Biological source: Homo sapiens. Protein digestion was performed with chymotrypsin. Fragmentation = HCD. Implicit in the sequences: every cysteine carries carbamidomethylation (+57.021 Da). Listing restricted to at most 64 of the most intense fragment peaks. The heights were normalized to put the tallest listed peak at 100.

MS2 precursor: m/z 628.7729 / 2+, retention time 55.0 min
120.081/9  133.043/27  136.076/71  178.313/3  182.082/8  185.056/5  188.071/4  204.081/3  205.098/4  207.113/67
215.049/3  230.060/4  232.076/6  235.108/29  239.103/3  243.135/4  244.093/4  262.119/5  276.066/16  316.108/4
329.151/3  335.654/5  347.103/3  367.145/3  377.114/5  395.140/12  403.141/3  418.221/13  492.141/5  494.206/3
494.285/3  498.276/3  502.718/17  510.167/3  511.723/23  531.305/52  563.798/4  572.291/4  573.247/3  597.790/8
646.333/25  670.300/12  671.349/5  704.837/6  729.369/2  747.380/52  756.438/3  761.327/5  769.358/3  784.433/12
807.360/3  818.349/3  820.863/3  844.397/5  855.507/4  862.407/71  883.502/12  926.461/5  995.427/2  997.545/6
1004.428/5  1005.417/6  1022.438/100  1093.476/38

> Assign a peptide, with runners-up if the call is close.
1. YACDTDLRGW: 99%

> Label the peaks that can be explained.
[(1022.44, "y8"), (862.41, "y7"), (136.08, "Imm-Y"), (207.11, "a2"), (747.38, "y6"), (531.31, "y4"), (1093.48, "y9"), (235.11, "b2"), (133.04, "Imm-C(cam)"), (646.33, "y5"), (511.72, "y8++"), (502.72, "y8-H2O++"), (276.07, "internal CD"), (418.22, "y3"), (395.14, "b3"), (232.08, "internal AC"), (1005.42, "y8-NH3"), (844.40, "y7-H2O"), (1004.43, "y8-H2O"), (262.12, "y2"), (377.11, "internal CDT"), (492.14, "internal CDTD"), (205.10, "y1"), (347.10, "internal ACD"), (510.17, "b4"), (204.08, "internal AC-CO"), (367.15, "a3"), (995.43, "b8"), (729.37, "y6-H2O")]

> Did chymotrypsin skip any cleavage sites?
2 found, after Y1 and L7.

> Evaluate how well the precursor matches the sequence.
Since the calculated m/z is 628.7719, the error works out to +1.7 ppm.